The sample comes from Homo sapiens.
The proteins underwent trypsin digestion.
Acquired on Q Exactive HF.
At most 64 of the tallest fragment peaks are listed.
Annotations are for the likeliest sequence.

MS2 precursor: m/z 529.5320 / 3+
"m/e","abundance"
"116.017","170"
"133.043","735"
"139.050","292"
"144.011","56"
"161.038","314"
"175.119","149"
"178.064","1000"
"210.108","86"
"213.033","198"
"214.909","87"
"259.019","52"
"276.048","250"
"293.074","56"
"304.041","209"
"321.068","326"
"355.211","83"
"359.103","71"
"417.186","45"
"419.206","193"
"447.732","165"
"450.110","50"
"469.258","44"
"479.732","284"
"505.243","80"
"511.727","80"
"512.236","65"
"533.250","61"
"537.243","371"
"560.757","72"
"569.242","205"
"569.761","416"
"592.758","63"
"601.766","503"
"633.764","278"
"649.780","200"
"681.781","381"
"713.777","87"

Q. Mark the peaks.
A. {"133.043": "a1", "601.766": "y10-CH4SO(2+)", "681.781": "y11-CH4SO(2+)", "537.243": "y9-CH4SO(2+)", "321.068": "b2", "479.732": "y8-CH4SO(2+)", "633.764": "y10(2+)", "569.242": "y9(2+)", "419.206": "y3", "175.119": "y1", "713.777": "y11(2+)", "210.108": "y3(2+)", "355.211": "y3-CH4SO", "511.727": "y8(2+)", "533.250": "y4", "293.074": "a2", "450.110": "b3"}

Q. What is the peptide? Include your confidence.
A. C[Carbamidomethyl]C[Carbamidomethyl]EDGM[Oxidation]RENPM[Oxidation]R, 99%

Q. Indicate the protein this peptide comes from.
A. Complement C3 (C3, P01024), residues 693 to 704.

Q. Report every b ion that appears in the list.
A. b2 and b3.

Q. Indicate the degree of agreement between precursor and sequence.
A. Calculation gives m/z 529.5320, hence an error of 0.0 ppm.

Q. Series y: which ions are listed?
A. y1, y3, y4, y8, y9, y10 and y11.